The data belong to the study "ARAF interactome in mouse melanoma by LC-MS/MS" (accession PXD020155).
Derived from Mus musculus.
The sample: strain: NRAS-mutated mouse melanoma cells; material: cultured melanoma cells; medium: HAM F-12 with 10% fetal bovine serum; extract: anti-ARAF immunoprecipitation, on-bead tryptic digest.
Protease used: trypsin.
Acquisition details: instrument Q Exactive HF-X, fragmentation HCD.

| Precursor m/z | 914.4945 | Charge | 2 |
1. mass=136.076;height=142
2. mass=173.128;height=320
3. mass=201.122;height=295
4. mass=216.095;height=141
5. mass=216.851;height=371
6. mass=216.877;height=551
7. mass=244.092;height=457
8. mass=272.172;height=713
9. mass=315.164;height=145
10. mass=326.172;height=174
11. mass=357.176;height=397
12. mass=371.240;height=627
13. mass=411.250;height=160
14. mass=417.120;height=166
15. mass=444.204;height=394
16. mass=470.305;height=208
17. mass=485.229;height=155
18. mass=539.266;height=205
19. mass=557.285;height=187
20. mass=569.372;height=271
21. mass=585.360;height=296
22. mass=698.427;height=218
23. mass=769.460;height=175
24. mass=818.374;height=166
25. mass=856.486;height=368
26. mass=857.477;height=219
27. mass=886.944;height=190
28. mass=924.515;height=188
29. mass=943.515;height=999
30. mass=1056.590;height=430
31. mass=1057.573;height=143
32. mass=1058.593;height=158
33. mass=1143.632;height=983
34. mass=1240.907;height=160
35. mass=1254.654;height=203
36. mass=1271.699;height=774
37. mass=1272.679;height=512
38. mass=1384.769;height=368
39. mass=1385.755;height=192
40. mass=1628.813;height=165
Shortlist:
1) TVNELQSLSSAEVVVPR 99%
PTMs: none; Monoisotopic mass: 1826.9738 Da; Precursor mass error: +0.4 ppm; Bond coverage: 14 of 16; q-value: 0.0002; Source protein: Insulin-like growth factor 2 mRNA-binding protein 3 (Igf2bp3, Q9CPN8); Observed mass: 1826.974 Da; Order taken from the database: T1-V2, P16-R17
Fragment matches: 173.128 a2; 201.122 b2; 216.095 int. QS; 244.092 int. NE; 272.172 y2; 315.164 b3; 357.176 int. NEL; 371.240 y3; 444.204 b4; 470.305 y4; 485.229 int. NELQ; 557.285 b5; 569.372 y5; 698.427 y6; 769.460 y7; 856.486 y8; 943.515 y9; 1056.590 y10; 1143.632 y11; 1254.654 y12-NH3; 1271.699 y12; 1384.769 y13